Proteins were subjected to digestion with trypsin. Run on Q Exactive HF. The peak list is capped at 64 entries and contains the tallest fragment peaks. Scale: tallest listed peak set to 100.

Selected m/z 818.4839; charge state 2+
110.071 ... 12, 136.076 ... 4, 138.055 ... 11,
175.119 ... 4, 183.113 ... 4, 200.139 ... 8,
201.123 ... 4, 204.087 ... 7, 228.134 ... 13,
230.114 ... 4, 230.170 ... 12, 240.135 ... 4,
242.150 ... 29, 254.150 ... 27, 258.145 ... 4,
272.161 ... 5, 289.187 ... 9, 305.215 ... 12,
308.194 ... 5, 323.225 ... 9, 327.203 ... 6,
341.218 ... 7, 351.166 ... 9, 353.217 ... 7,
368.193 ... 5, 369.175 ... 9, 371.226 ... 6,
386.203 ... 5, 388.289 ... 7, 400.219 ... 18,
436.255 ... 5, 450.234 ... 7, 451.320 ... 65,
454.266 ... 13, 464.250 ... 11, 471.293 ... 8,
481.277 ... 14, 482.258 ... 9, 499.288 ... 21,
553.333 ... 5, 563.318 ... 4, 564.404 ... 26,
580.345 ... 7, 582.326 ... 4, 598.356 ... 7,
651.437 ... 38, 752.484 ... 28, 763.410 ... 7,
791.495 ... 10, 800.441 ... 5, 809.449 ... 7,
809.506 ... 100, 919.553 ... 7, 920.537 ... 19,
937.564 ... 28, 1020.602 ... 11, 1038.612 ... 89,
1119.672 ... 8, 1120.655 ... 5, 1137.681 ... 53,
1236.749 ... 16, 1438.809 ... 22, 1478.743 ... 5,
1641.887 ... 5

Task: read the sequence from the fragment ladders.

Given a precursor m/z of 818.4839 and a charge of 2+, the neutral mass equals 1634.953 Da.

From the C-terminus, the y series, with water plus one proton (19.018) as its origin:
y1 451.320: +432.302 = K(+304.21)
y2 564.404: +113.084 = L/I
y3 651.437: +87.033 = S
y4 752.484: +101.047 = T
y5 809.506: +57.022 = G
y6 937.564: +128.058 = Q
y7 1038.612: +101.048 = T
y8 1137.681: +99.069 = V
y9 1236.749: +99.068 = V
Difference between MH+ and the last y ion: 399.21 = an unassigned stretch

Series: b; read from: N-terminus; start: a proton (1.007):
b ion 272.161: +271.154 = an unassigned stretch
b ion 400.219: +128.058 = Q
b ion 499.288: +99.069 = V
b ion 598.356: +99.068 = V

Putting the steps together: {271.154}QVVTQGTSLK[TMTpro]. This is not a full sequence. L stands for leucine or isoleucine, which have the same mass.

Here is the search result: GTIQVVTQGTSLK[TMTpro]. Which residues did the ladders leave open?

The gap of 271.154 is GTI, calculated 271.153.
The peptide's calculated mass is 1634.953 Da.

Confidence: 0.99
Fragment matches:
ion	m/z
VT-H2O internal	183.113
QV-CO internal	200.139
VT internal	201.123
QV internal	228.134
TQ internal	230.114
IQ internal	242.150
b3-H2O	254.150
b3	272.161
cleaved tag	305.215
QVV internal	327.203
IQV internal	341.218
VTQG internal	386.203
b4	400.219
y1	451.320
a5	471.293
b5-H2O	481.277
b5-NH3	482.258
b5	499.288
y2	564.404
b6-H2O	580.345
b6	598.356
y3	651.437
y4	752.484
y5-H2O	791.495
b8-H2O	809.449
y5	809.506
y6-H2O	919.553
y6-NH3	920.537
y6	937.564
y7-H2O	1020.602
y7	1038.612
y8-H2O	1119.672
y8-NH3	1120.655
y8	1137.681
y9	1236.749